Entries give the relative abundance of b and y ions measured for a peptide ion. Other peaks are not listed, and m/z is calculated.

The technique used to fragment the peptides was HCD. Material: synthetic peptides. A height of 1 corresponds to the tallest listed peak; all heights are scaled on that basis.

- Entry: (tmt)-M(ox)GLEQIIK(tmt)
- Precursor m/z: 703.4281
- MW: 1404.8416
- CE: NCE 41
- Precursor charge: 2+
| peak_mz | Rel. Int. | label |
| --- | --- | --- |
| 376.276 | 1.00 | y1+ |
| 377.206 | 0.10 | b1+ |
| 434.227 | 0.06 | b2+ |
| 489.360 | 0.61 | y2+ |
| 547.311 | 0.06 | b3+ |
| 602.444 | 0.33 | y3+ |
| 676.354 | 0.06 | b4+ |
| 730.502 | 0.29 | y4+ |
| 804.412 | 0.11 | b5+ |
| 859.545 | 0.25 | y5+ |
| 917.496 | 0.04 | b6+ |
| 972.629 | 0.07 | y6+ |
| 1029.651 | 0.36 | y7+ |

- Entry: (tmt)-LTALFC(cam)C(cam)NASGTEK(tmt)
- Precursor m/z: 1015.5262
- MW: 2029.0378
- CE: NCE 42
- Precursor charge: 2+
| peak_mz | Rel. Int. | label |
| --- | --- | --- |
| 343.254 | 0.73 | b1+ |
| 376.276 | 0.52 | y1+ |
| 444.302 | 0.79 | b2+ |
| 505.318 | 0.17 | y2+ |
| 515.339 | 1.00 | b3+ |
| 606.366 | 0.09 | y3+ |
| 628.423 | 0.52 | b4+ |
| 663.387 | 0.18 | y4+ |
| 750.419 | 0.16 | y5+ |
| 775.492 | 0.17 | b5+ |
| 821.457 | 0.09 | y6+ |
| 935.500 | 0.09 | y7+ |
| 1095.530 | 0.05 | y8+ |
| 1209.596 | 0.04 | b8+ |
| 1255.561 | 0.03 | y9+ |
| 1280.633 | 0.01 | b9+ |
| 1402.629 | 0.02 | y10+ |

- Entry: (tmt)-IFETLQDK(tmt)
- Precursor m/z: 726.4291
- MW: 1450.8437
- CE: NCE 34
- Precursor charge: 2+
| peak_mz | Rel. Int. | label |
| --- | --- | --- |
| 343.254 | 0.70 | b1+ |
| 376.276 | 1.00 | y1+ |
| 490.323 | 0.18 | b2+ |
| 491.303 | 0.17 | y2+ |
| 619.361 | 0.35 | y3+ |
| 720.413 | 0.11 | b4+ |
| 732.445 | 0.09 | y4+ |
| 833.497 | 0.17 | b5+ |
| 961.556 | 0.04 | b6+ |
| 962.536 | 0.08 | y6+ |
| 1076.583 | 0.11 | b7+ |
| 1109.604 | 0.13 | y7+ |

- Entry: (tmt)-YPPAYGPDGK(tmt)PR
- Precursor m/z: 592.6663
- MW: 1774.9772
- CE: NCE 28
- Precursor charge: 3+
| peak_mz | Rel. Int. | label |
| --- | --- | --- |
| 175.119 | 0.08 | y1+ |
| 272.172 | 0.11 | y2+ |
| 343.729 | 0.78 | y4++ |
| 393.234 | 0.62 | b1+ |
| 449.769 | 0.07 | y6++ |
| 478.280 | 0.09 | y7++ |
| 490.286 | 0.07 | b2+ |
| 559.811 | 0.08 | y8++ |
| 587.339 | 0.02 | b3+ |
| 595.330 | 0.08 | y9++ |
| 643.856 | 0.43 | y10++ |
| 658.376 | 0.25 | b4+ |
| 686.451 | 0.20 | y4+ |
| 692.383 | 1.00 | y11++ |
| 752.914 | 0.06 | b10++ |
| 801.440 | 0.05 | b11++ |
| 821.440 | 0.05 | b5+ |
| 878.461 | 0.06 | b6+ |
| 898.531 | 0.08 | y6+ |
| 955.552 | 0.15 | y7+ |
| 1090.541 | 0.10 | b8+ |
| 1118.616 | 0.08 | y8+ |
| 1189.653 | 0.06 | y9+ |
| 1286.705 | 0.14 | y10+ |
| 1383.758 | 0.02 | y11+ |

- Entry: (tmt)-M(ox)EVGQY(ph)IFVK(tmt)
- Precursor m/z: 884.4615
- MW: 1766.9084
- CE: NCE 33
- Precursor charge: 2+
| peak_mz | Rel. Int. | label |
| --- | --- | --- |
| 376.276 | 1.00 | y1+ |
| 377.206 | 0.13 | b1+ |
| 475.344 | 0.21 | y2+ |
| 506.248 | 0.21 | b2+ |
| 605.317 | 0.22 | b3+ |
| 622.413 | 0.25 | y3+ |
| 735.497 | 0.10 | y4+ |
| 790.397 | 0.06 | b5+ |
| 978.526 | 0.07 | y5+ |
| 1033.426 | 0.05 | b6+ |
| 1146.510 | 0.05 | b7+ |
| 1163.606 | 0.36 | y7+ |
| 1262.675 | 0.11 | y8+ |
| 1293.579 | 0.05 | b8+ |
| 1391.717 | 0.05 | y9+ |
| 1392.647 | 0.09 | b9+ |

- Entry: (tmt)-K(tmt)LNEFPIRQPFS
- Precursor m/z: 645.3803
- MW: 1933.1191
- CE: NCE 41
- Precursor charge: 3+
| peak_mz | Rel. Int. | label |
| --- | --- | --- |
| 106.050 | 0.01 | y1+ |
| 253.118 | 0.14 | y2+ |
| 294.218 | 0.26 | b1++ |
| 350.171 | 0.11 | y3+ |
| 350.760 | 0.13 | b2++ |
| 407.781 | 0.36 | b3++ |
| 422.737 | 0.01 | y7++ |
| 472.302 | 1.00 | b4++ |
| 545.837 | 0.69 | b5++ |
| 587.428 | 0.08 | b1+ |
| 594.363 | 0.16 | b6++ |
| 634.331 | 0.05 | y5+ |
| 650.905 | 0.15 | b7++ |
| 700.512 | 0.02 | b2+ |
| 728.956 | 0.04 | b8++ |
| 747.415 | 0.03 | y6+ |
| 814.555 | 0.05 | b3+ |
| 844.468 | 0.24 | y7+ |
| 943.598 | 0.09 | b4+ |
| 991.536 | 0.11 | y8+ |
| 1090.666 | 0.06 | b5+ |
| 1120.579 | 0.03 | y9+ |
| 1234.621 | 0.04 | y10+ |
| 1347.706 | 0.04 | y11+ |

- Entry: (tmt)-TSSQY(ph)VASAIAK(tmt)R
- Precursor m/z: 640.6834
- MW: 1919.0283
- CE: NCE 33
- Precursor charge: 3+
| peak_mz | Rel. Int. | label |
| --- | --- | --- |
| 175.119 | 1.00 | y1+ |
| 266.692 | 0.20 | y2++ |
| 302.211 | 0.49 | y3++ |
| 331.218 | 0.34 | b1+ |
| 358.753 | 0.42 | y4++ |
| 394.271 | 0.41 | y5++ |
| 418.250 | 0.29 | b2+ |
| 437.787 | 0.56 | y6++ |
| 473.306 | 0.27 | y7++ |
| 522.840 | 0.15 | y8++ |
| 603.414 | 0.14 | y3+ |
| 633.341 | 0.36 | b4+ |
| 644.355 | 0.12 | y9++ |
| 708.384 | 0.07 | y10++ |
| 716.498 | 0.06 | y4+ |
| 751.900 | 0.33 | y11++ |
| 795.416 | 0.57 | y12++ |
| 873.466 | 0.82 | b12++ |
| 876.370 | 0.29 | b5+ |
| 945.604 | 0.07 | y7+ |
| 975.439 | 0.11 | b6+ |
| 1046.476 | 0.18 | b7+ |

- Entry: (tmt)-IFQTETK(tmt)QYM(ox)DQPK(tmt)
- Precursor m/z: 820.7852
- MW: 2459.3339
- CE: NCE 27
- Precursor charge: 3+
| peak_mz | Rel. Int. | label |
| --- | --- | --- |
| 343.254 | 0.03 | b1+ |
| 473.328 | 0.04 | y2+ |
| 601.387 | 0.05 | y3+ |
| 653.892 | 0.01 | b7++ |
| 717.922 | 0.02 | b8++ |
| 799.453 | 1.00 | b9++ |
| 806.942 | 0.01 | y9++ |
| 930.484 | 0.04 | b11++ |
| 994.514 | 0.01 | b12++ |
| 1059.551 | 0.02 | y13++ |

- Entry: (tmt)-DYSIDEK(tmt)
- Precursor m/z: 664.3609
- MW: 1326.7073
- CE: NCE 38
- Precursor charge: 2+
| peak_mz | Rel. Int. | label |
| --- | --- | --- |
| 345.197 | 1.00 | b1+ |
| 376.276 | 0.54 | y1+ |
| 505.318 | 0.78 | y2+ |
| 508.260 | 0.31 | b2+ |
| 595.292 | 0.44 | b3+ |
| 620.345 | 0.32 | y3+ |
| 708.377 | 0.17 | b4+ |
| 733.429 | 0.13 | y4+ |
| 820.461 | 0.21 | y5+ |
| 823.404 | 0.56 | b5+ |
| 952.446 | 0.13 | b6+ |
| 983.525 | 0.21 | y6+ |

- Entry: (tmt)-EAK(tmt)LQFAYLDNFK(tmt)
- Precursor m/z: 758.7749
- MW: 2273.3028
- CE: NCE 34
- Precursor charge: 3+
| peak_mz | Rel. Int. | label |
| --- | --- | --- |
| 359.213 | 0.12 | b1+ |
| 376.276 | 0.35 | y1+ |
| 394.258 | 0.12 | b3++ |
| 430.250 | 0.05 | b2+ |
| 450.800 | 0.19 | b4++ |
| 514.829 | 0.67 | b5++ |
| 523.344 | 0.21 | y2+ |
| 588.363 | 0.60 | b6++ |
| 623.882 | 1.00 | b7++ |
| 637.387 | 0.55 | y3+ |
| 705.413 | 0.78 | b8++ |
| 752.414 | 0.53 | y4+ |
| 761.955 | 0.32 | b9++ |
| 787.508 | 0.04 | b3+ |
| 819.469 | 0.53 | b10++ |
| 865.498 | 0.28 | y5+ |
| 876.490 | 0.11 | b11++ |
| 900.592 | 0.03 | b4+ |
| 923.037 | 0.03 | y11++ |
| 950.024 | 0.06 | b12++ |
| 958.556 | 0.06 | y12++ |
| 1028.561 | 0.19 | y6+ |
| 1099.599 | 0.09 | y7+ |
| 1175.719 | 0.02 | b6+ |
| 1246.667 | 0.06 | y8+ |

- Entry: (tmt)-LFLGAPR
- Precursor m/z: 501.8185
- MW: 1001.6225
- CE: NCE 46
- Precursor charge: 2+
| peak_mz | Rel. Int. | label |
| --- | --- | --- |
| 175.119 | 0.46 | y1+ |
| 272.172 | 0.37 | y2+ |
| 343.209 | 0.06 | y3+ |
| 343.254 | 0.83 | b1+ |
| 400.230 | 0.18 | y4+ |
| 490.323 | 0.89 | b2+ |
| 513.314 | 0.20 | y5+ |
| 603.407 | 0.43 | b3+ |
| 660.428 | 1.00 | b4+ |
| 731.465 | 0.12 | b5+ |